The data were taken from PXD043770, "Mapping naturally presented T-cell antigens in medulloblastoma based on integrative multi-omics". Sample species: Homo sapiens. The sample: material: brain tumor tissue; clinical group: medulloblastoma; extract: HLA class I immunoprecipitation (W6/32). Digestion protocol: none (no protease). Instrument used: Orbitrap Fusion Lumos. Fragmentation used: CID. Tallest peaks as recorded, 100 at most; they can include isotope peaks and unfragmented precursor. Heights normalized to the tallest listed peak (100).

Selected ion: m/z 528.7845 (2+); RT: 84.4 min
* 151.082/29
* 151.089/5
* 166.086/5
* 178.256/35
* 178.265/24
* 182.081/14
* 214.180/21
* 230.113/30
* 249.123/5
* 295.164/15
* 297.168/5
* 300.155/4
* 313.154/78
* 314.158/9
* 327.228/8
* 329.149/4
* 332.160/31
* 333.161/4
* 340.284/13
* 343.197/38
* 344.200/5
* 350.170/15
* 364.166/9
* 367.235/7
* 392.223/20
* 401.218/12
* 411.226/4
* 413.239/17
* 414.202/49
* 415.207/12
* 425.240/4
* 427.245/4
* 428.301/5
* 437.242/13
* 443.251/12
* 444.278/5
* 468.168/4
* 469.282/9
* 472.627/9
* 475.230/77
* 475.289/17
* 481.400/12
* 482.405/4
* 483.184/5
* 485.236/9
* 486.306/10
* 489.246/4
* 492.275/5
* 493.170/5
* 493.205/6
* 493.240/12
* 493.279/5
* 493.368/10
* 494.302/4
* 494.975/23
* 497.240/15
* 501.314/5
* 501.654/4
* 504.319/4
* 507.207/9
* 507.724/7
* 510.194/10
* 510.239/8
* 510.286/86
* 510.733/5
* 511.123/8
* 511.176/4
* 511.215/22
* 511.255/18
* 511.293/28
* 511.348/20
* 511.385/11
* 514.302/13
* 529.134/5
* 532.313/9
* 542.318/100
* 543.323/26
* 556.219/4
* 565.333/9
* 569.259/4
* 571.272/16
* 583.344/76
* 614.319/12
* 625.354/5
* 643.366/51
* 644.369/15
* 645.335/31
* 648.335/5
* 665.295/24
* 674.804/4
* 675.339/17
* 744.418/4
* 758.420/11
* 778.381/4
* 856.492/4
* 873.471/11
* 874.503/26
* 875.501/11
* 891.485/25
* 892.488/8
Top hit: IETVVTTFF [90%]; DLLTSITFF [10%]
PTMs: none
Explained intensity: 31%
Bond coverage: 5 of 8
Protein: Protein S100-A13 (S100A13, Q99584)
Location: 13-21
Measured neutral mass: 1055.554 Da
What each peak is (first sequence): 166.086 y1+ | 313.154 y2+ | 314.158 y2+ M+1 | 332.160 int. TTF-H2O | 333.161 int. TTF-H2O M+1 | 350.170 int. TTF | 414.202 y3+ | 415.207 y3+ M+1 | 425.240 b4-H2O+ | 443.251 b4+ | 497.240 y4-H2O+ | 542.318 b5+ | 543.323 b5+ M+1 | 614.319 y5+ | 625.354 b6-H2O+ | 643.366 b6+ | 644.369 b6+ M+1 | 744.418 b7+ | 873.471 b8-H2O+ | 891.485 b8+ | 892.488 b8+ M+1